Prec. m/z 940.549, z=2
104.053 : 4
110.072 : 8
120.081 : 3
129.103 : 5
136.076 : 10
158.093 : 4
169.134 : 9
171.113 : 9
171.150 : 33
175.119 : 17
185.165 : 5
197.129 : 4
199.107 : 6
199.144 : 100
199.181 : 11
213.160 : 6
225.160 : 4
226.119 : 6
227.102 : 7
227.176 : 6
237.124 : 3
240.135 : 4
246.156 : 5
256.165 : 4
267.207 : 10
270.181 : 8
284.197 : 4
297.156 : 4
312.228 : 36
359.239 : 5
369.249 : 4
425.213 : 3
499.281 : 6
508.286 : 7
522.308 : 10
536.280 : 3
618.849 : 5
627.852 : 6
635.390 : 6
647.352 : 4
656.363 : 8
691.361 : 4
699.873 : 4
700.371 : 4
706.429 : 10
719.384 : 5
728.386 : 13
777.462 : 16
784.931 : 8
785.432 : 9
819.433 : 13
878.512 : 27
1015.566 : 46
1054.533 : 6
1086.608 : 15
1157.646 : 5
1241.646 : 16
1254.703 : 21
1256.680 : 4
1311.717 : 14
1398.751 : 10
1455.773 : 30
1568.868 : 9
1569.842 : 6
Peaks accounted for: 175.119 [y1 +R], 246.156 [y2 +A], 359.239 [y3 +L], 522.308 [y4 +Y], 635.390 [y5 +I], 706.429 [y6 +A], 777.462 [y7 +A], 878.512 [y8 +T], 1015.566 [y9 +H], 508.286 [y9^2], 1086.608 [y10 +A], 1157.646 [y11 +A], 1254.703 [y12 +P], 627.852 [y12^2], 1311.717 [y13 +G], 656.363 [y13^2], 1398.751 [y14 +S], 699.873 [y14^2], 1455.773 [y15 +G], 728.386 [y15^2], 1568.868 [y16 +I], 784.931 [y16^2], 199.144 [b2 +VV], 312.228 [b3 +I], 158.093 [y1-17], 499.281 [y9-18^2], 618.849 [y12-18^2], 647.352 [y13-18^2], 691.361 [y14-17^2], 719.384 [y15-18^2], 171.150 [a2], 171.113 [int(IG)], 185.165 [int(VI-28)], 199.181 [int(II-28)], 213.160 [int(VI)], 226.119 [int(GPA)], 227.176 [int(II)], 240.135 [int(PAA)], 256.165 [int(AAI)], 284.197 [int(IIG)], 297.156 [int(GPAA)], 110.072 [imm. H], 136.076 [imm. Y], 700.371 [y14^2 M+1], 785.432 [y16^2 M+1]
Proposed peptide: VVIIGSGPAAHTAAIYLAR - high
Modifications: none; Elemental formula: C86H142N24O23; Calculated mass: 1879.0680 Da; Source protein: Thioredoxin reductase (cys-9, P51978); Position in protein: 5-23; Residues the ladder does not order: none

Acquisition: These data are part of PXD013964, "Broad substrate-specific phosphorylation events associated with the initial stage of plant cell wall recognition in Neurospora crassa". Material from Neurospora crassa was analysed. Experimental condition: strain: FGSC 2489; genotype: wild type; medium: Vogel's salts, pre-grown on 2% sucrose; treatment: D-galacturonic acid + L-rhamnose; dose: 1 mM each; time: 2 minute. Enzyme: trypsin. Tandem mass spectra were obtained on Q Exactive.